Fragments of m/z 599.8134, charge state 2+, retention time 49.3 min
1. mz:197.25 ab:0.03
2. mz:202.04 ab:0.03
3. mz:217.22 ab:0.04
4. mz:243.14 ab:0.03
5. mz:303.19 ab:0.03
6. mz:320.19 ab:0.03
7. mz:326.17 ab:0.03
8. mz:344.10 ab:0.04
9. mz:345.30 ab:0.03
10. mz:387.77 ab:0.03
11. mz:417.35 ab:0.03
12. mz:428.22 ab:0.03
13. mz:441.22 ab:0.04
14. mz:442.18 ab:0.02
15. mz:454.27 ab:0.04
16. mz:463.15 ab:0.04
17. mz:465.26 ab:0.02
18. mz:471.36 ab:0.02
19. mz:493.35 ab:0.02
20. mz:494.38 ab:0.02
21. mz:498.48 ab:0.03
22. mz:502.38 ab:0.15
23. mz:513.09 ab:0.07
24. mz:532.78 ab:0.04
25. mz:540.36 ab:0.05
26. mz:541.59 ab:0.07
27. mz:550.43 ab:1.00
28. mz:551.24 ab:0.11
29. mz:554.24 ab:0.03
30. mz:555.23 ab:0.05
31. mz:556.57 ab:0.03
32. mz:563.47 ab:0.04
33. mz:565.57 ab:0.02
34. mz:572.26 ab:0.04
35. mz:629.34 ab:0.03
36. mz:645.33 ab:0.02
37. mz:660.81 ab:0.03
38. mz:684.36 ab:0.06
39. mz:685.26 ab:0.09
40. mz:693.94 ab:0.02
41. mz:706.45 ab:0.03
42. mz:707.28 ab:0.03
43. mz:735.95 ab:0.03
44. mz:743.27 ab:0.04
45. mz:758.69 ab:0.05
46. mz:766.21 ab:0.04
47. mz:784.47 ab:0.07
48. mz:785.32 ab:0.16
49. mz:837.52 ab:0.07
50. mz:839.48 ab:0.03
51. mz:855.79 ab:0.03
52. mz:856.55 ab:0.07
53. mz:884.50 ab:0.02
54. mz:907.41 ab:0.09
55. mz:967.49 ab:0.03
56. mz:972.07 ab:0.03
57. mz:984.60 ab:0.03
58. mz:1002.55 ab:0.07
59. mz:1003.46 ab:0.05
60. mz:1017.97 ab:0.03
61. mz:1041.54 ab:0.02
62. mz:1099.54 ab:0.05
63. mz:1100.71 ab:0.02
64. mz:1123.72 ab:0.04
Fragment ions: 550.43 y9^2, 837.52 y7-H2O, 1002.55 y8, 784.47 y6, 1003.46 y8 isotope, 1099.54 y9, 344.10 b3, 441.22 y3, 326.17 b3-H2O, 984.60 y8-H2O, 554.24 y4, 197.25 b2, 1100.71 y9 isotope, 645.33 b6
Possible identities:
1. VPFATELHER - confident
Elemental formula: C54H83N15O16
Calculated monoisotopic mass: 1197.6142 Da
Error: -1.6 ppm
Share of listed intensity explained: 42%
Backbone bonds with an ion: 6 of 9
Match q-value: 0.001
Protein's organism: Homo sapiens
Measured neutral mass: 1197.612 Da
Specificity: one end was not made by the enzyme
Order not fixed by the main ion series: T5-E6, H8-R10

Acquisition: The sample material stems from Homo sapiens. Sample details: material: blood plasma, immunodepleted of 14 abundant proteins. The peptides result from digestion with trypsin. Acquisition: CID on LTQ Orbitrap Elite. Low-resolution MS/MS; allow 0.5 m/z on fragment masses.